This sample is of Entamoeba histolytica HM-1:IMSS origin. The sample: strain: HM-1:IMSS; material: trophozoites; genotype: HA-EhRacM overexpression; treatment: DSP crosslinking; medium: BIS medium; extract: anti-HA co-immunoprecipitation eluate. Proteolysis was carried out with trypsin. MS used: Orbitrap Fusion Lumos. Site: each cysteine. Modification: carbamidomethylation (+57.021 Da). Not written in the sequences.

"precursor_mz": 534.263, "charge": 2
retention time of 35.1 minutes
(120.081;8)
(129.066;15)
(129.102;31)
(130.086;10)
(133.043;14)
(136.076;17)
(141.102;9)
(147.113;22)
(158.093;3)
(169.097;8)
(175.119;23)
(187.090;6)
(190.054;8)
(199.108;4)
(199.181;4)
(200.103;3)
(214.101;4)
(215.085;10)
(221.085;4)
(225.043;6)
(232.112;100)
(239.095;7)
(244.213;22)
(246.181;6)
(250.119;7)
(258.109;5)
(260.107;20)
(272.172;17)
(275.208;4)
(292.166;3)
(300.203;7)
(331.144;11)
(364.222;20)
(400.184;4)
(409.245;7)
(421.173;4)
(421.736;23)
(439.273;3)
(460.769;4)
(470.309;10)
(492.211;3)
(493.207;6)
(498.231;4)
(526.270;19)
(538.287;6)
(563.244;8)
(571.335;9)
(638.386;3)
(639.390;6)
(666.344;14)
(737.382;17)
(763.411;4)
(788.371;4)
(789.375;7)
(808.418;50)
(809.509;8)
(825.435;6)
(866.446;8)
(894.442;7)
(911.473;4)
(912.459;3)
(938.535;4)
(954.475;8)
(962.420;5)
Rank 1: CVAAGAEYVK
Posterior probability: 0.99
Calculated mass: 1066.5117 Da
Share of listed intensity explained: 50%
Bonds covered: 7 of 9
From protein: deoxyribose-phosphate aldolase (EHI_121800, C4M5C6)
Protein's organism: Entamoeba histolytica
Measured neutral mass: 1066.511 Da
Order not shown by the fragments: C1-V2, G5-A6
Marked peaks: 129.066 = int AG; 129.102 = y1-H2O; 130.086 = y1-NH3; 133.043 = a1; 136.076 = immonium Y; 147.113 = y1; 200.103 = int AAG; 232.112 = a2; 246.181 = y2; 258.109 = int GAE; 260.107 = b2; 331.144 = b3; 409.245 = y3; 421.173 = int GAEY; 538.287 = y4; 666.344 = y6; 737.382 = y7; 808.418 = y8